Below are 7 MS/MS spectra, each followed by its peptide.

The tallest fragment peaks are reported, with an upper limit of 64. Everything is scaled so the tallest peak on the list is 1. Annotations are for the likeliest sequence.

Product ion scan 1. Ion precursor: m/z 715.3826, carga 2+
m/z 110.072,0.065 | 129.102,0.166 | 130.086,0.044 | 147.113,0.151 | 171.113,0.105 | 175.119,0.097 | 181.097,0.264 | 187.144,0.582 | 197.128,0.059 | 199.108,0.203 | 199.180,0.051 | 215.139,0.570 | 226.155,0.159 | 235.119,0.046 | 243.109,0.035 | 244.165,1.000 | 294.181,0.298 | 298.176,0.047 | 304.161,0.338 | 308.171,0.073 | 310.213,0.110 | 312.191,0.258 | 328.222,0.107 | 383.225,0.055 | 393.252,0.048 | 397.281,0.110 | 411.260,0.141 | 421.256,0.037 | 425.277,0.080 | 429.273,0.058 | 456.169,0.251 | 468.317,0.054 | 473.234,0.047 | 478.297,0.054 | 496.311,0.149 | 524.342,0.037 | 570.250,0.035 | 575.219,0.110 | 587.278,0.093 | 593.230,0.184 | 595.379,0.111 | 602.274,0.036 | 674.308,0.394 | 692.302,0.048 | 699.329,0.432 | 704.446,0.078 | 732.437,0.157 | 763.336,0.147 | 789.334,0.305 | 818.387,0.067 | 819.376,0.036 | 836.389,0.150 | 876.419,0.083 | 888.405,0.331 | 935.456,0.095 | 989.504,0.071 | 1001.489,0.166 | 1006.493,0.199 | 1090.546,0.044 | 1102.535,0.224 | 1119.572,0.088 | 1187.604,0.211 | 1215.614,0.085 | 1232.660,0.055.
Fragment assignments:
- 175.12: y1 +R
- 304.16: y2 +E
- 587.28: y5 +PAD
- 674.31: y6 +S
- 789.33: y7 +D
- 888.41: y8 +V
- 1001.49: y9 +L
- 1102.54: y10 +T
- 1215.61: y11 +L
- 215.14: b2 +TL
- 328.22: b3 +L
- 429.27: b4 +T
- 570.25: y5-NH3
- 197.13: b2-H2O
- 310.21: b3-H2O
- 411.26: b4-H2O
- 524.34: b5-H2O
- 187.14: a2
Match: TLLTLVDSPADER (almost certain)
Molecular formula: C61H104N16O23
Error: +3.2 ppm
Bonds covered: 9 of 12

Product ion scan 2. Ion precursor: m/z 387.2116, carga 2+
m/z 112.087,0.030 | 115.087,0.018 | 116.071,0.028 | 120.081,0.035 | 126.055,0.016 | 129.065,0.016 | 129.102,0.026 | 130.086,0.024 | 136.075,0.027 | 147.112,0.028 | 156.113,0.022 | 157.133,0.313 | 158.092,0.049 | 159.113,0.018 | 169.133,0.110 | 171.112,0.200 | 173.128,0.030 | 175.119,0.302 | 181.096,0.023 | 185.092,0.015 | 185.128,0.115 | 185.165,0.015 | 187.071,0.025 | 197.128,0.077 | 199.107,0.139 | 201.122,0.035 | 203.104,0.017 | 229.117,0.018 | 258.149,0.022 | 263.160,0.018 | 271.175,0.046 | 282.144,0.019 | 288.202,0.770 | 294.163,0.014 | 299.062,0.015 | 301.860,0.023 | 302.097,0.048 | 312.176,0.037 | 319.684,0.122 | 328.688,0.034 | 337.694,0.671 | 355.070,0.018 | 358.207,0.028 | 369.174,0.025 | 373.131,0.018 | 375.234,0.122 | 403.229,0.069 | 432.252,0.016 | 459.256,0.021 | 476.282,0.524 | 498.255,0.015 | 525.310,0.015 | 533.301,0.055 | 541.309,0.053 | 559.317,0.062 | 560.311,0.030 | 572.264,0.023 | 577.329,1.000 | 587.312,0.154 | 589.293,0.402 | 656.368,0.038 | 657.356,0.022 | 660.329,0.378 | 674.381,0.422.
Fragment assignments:
- 175.12: y1 +R
- 288.20: y2 +I
- 403.23: y3 +D
- 589.29: y5 +GE
- 660.33: y6 +A
- 185.13: b2 +LA
- 158.09: y1-NH3
- 271.18: y2-NH3
- 572.26: y5-NH3
- 157.13: a2
- 302.10: internal GED
- 112.09: immonium R-NH3
Match: LAGEDIR (highly likely)
Molecular formula: C32H56N10O12
Error: +0.9 ppm
Bonds covered: 5 of 6

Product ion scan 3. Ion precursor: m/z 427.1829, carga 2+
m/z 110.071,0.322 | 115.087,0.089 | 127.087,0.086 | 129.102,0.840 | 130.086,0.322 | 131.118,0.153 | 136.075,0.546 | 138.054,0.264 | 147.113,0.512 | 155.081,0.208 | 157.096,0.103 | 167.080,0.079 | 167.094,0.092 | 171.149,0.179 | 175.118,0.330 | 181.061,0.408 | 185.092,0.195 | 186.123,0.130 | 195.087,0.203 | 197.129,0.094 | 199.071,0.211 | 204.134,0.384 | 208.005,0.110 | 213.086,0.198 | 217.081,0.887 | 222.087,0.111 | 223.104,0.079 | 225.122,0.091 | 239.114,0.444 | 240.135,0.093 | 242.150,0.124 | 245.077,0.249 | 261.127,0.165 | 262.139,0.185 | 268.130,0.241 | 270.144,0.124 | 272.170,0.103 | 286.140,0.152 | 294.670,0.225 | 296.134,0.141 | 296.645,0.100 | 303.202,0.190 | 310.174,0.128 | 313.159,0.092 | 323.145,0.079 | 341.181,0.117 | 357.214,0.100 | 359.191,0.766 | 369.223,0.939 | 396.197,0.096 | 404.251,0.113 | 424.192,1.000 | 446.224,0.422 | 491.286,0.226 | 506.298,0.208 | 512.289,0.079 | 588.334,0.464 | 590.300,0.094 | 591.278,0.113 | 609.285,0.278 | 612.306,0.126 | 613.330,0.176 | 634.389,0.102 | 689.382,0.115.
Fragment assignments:
- 147.11: y1 +K
- 262.14: y2 +D
- 359.19: y3 +P
- 446.22: y4 +S
- 609.29: y5 +Y
- 245.08: b2 +DE
- 129.10: y1-H2O
- 130.09: y1-NH3
- 341.18: y3-H2O
- 591.28: y5-H2O
- 217.08: a2
- 136.08: immonium Y
Match: DEYSPDK (almost certain)
Molecular formula: C36H52N8O16
Error: +1.3 ppm
Bonds covered: 5 of 6

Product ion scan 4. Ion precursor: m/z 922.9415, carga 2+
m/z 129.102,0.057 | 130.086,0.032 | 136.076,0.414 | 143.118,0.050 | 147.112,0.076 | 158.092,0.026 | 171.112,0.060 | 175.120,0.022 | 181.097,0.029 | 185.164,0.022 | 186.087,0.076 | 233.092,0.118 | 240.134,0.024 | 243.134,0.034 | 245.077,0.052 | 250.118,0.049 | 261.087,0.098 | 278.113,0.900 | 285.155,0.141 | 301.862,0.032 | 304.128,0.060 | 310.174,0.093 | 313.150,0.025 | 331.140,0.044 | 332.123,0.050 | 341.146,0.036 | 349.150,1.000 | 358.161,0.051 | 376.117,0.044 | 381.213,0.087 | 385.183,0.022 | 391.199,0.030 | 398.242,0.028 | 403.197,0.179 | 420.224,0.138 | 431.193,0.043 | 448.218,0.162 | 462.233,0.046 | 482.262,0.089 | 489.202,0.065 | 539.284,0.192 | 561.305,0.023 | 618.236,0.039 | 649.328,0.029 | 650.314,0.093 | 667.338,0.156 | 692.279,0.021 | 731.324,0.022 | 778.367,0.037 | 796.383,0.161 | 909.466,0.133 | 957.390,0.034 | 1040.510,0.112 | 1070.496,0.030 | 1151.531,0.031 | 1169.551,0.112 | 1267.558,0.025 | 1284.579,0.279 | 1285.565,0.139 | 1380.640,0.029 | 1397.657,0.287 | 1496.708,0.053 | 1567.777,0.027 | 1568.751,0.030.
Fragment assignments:
- 147.11: y1 +K
- 310.17: y2 +Y
- 381.21: y3 +A
- 482.26: y4 +T
- 539.28: y5 +G
- 667.34: y6 +Q
- 796.38: y7 +E
- 909.47: y8 +L
- 1040.51: y9 +M
- 1169.55: y10 +E
- 1284.58: y11 +D
- 1397.66: y12 +I
- 1496.71: y13 +V
- 1567.78: y14 +A
- 278.11: b2 +YN
- 349.15: b3 +A
- 448.22: b4 +V
- 561.31: b5 +I
- 129.10: y1-H2O
- 130.09: y1-NH3
- 649.33: y6-H2O
- 650.31: y6-NH3
- 778.37: y7-H2O
- 1151.53: y10-H2O
- 1267.56: y11-NH3
- 1380.64: y12-NH3
- 261.09: b2-NH3
- 331.14: b3-H2O
- 332.12: b3-NH3
- 431.19: b4-NH3
- 250.12: a2
- 420.22: a4
- 143.12: internal AV-CO
- 158.09: internal NA-CO
- 171.11: internal AV
- 186.09: internal NA
- 243.13: internal LE
- 245.08: internal DE
- 285.16: internal NAV
- 358.16: internal IDE
- 376.12: internal DEM
- 398.24: internal NAVI
- 489.20: internal IDEM
- 136.08: immonium Y
Match: YNAVIDEMLEQGTAYK (almost certain)
Molecular formula: C81H125N19O28S
Error: +1.2 ppm
Bonds covered: 14 of 15

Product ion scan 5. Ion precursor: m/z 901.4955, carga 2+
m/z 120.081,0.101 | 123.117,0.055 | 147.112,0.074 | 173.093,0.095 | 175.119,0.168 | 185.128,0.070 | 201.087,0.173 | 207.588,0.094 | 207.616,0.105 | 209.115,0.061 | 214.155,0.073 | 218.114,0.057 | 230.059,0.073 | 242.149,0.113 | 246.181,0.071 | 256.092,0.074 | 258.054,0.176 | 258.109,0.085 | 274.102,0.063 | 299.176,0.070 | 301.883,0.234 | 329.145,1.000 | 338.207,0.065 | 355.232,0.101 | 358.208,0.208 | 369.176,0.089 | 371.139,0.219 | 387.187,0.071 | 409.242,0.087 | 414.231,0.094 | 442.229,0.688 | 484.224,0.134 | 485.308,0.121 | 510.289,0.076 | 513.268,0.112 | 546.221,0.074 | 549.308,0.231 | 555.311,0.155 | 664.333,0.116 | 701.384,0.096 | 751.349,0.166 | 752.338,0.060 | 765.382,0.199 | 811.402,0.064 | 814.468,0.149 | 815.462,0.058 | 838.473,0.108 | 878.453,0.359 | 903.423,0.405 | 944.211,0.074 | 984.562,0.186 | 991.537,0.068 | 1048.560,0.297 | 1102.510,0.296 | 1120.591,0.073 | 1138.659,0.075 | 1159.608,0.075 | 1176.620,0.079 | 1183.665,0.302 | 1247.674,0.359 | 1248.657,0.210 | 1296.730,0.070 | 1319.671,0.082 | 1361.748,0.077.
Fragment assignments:
- 147.11: y1 +K
- 246.18: y2 +V
- 549.31: y5 +GM[+15.9949]V
- 664.33: y6 +D
- 765.38: y7 +T
- 878.45: y8 +I
- 991.54: y9 +I
- 1048.56: y10 +G
- 1176.62: y11 +Q
- 1247.67: y12 +A
- 201.09: b2 +AE
- 329.15: b3 +Q
- 442.23: b4 +L
- 555.31: b5 +I
- 1138.66: b11
- 485.31: y5-CH4SO
- 701.38: y7-CH4SO
- 814.47: y8-CH4SO
- 1159.61: y11-NH3
- 1183.67: y12-CH4SO
- 173.09: a2
- 414.23: a4
- 185.13: internal IA
- 214.16: internal QL-CO
- 242.15: internal QL
- 256.09: internal TDG-H2O
- 258.11: internal EQ
- 274.10: internal TDG
- 355.23: internal QLI
- 387.19: internal ITDG
Match: AEQLIAQGIITDGM[+15.9949]VVK (almost certain)
Molecular formula: C78H136N20O26S
Error: +6.1 ppm
Bonds covered: 13 of 16

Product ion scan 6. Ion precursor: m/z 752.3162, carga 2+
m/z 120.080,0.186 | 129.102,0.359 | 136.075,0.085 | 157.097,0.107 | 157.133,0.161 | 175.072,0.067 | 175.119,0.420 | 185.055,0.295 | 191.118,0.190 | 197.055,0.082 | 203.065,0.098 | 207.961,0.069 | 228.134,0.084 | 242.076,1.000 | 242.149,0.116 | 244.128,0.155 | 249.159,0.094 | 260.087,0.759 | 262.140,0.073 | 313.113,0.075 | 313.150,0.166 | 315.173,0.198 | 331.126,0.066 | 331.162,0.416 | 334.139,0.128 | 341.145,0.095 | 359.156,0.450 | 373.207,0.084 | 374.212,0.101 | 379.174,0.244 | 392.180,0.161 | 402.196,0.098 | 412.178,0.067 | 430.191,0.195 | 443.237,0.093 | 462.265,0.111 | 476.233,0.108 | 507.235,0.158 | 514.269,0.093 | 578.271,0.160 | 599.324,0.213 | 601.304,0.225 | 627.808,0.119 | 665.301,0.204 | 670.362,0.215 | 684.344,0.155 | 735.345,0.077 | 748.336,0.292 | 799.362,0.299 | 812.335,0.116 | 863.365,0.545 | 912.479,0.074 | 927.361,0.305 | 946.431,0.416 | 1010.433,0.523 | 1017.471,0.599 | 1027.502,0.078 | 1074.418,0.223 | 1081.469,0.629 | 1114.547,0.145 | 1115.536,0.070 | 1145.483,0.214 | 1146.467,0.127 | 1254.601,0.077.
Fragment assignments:
- 175.12: y1 +R
- 379.17: y3 +GM[+15.9949]
- 507.24: y4 +Q
- 578.27: y5 +A
- 665.30: y6 +S
- 812.34: y7 +M[+15.9949]
- 927.36: y8 +D
- 1074.42: y9 +F
- 203.07: b2 +DS
- 260.09: b3 +G
- 359.16: b4 +V
- 430.19: b5 +A
- 443.24: y4-CH4SO
- 514.27: y5-CH4SO
- 601.30: y6-CH4SO
- 748.34: y7-CH4SO
- 863.37: y8-CH4SO
- 1010.43: y9-CH4SO
- 1081.47: y10-CH4SO
- 185.06: b2-H2O
- 242.08: b3-H2O
- 341.15: b4-H2O
- 412.18: b5-H2O
- 175.07: a2
- 331.16: a4
- 402.20: a5
- 228.13: internal GVA
- 244.13: internal SGV
- 334.14: internal AFD
- 120.08: immonium F
Match: DSGVAFDM[+15.9949]SAQGM[+15.9949]R (almost certain)
Molecular formula: C59H94N18O24S2
Error: +3.2 ppm
Bonds covered: 11 of 13

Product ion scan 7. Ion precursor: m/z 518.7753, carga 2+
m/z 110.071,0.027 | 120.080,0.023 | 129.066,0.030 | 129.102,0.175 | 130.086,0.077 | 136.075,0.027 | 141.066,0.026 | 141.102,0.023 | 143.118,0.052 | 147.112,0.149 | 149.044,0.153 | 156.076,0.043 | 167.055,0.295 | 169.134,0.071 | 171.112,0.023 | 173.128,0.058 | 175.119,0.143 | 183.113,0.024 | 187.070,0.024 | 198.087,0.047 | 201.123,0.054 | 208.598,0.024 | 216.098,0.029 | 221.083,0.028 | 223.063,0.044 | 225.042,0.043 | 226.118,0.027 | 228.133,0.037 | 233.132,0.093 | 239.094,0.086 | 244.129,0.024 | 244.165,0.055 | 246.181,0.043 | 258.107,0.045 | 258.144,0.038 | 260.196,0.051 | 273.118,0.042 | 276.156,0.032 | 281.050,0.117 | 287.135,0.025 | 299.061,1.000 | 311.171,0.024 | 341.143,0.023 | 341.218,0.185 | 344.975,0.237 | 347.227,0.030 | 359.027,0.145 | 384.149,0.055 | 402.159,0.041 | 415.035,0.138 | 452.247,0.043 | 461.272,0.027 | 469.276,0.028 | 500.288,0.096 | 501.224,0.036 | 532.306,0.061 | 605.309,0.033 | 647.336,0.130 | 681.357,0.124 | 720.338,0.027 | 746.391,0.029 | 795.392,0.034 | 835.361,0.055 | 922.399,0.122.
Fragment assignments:
- 147.11: y1 +K
- 244.17: y2 +P
- 341.22: y3 +P
- 469.28: y4 +Q
- 681.36: y6 +PD
- 795.39: y7 +N
- 129.07: b2 +AG
- 129.10: y1-H2O
- 130.09: y1-NH3
- 452.25: y4-NH3
Match: AGLNPDQPPK (highly likely)
Molecular formula: C45H73N13O15
Error: +1.1 ppm
Bonds covered: 7 of 9

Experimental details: Digestion: trypsin. Acquired on Q Exactive with HCD.